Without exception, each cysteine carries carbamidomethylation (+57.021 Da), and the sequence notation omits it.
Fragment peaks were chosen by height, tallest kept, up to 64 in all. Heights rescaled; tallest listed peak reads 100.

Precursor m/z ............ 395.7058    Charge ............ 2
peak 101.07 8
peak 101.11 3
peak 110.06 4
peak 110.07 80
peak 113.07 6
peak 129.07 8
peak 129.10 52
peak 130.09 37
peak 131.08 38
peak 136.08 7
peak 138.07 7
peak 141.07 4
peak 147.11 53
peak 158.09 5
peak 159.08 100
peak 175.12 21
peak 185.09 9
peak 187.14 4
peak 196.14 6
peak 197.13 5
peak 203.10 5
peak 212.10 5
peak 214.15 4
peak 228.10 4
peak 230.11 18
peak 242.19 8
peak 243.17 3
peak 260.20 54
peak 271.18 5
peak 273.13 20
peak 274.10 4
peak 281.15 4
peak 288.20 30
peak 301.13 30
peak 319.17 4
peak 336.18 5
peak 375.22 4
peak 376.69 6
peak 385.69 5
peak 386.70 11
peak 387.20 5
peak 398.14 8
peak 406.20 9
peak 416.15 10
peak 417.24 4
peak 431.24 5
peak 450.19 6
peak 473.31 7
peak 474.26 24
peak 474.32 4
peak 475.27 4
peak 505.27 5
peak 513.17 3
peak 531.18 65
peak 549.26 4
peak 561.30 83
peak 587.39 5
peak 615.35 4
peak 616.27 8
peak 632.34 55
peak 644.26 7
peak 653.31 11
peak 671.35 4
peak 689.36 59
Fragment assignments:
175.12  y1
288.20  y2
417.24  y3
561.30  y5
281.15  y5^2+
632.34  y6
689.36  y7
159.08  b2
230.11  b3
158.09  y1-NH3
271.18  y2-NH3
671.35  y7-H2O
336.18  y7-H2O^2+
141.07  b2-H2O
212.10  b3-H2O
131.08  a2
386.70  precursor-H2O^2+
387.20  precursor-NH3^2+
101.07  int(GA-CO)
129.07  int(GA)
274.10  int(SGE)
Match: TGASGEIR [0.99]
Chemical formula: C31H55N11O13
Matched intensity: 44%
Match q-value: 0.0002
Protein match: Peroxidase (AXG93_4510s1230, A0A176WDZ9)
Taxon: Marchantia polymorpha
Measured neutral mass: 789.397 Da

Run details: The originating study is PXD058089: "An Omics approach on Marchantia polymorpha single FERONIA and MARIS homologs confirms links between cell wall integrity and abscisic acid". The sample was prepared from Marchantia polymorpha. The sample: run type: fraction series; material: thallus with rhizoids; pooled conditions: Tak-1, Tak-2, Mpfer-1, Mpmri-1; extract: strong cation exchange fractionation; fraction: SCX fraction 6. Proteins were proteolysed with trypsin. Spectra from Q Exactive Plus, fragmentation method HCD.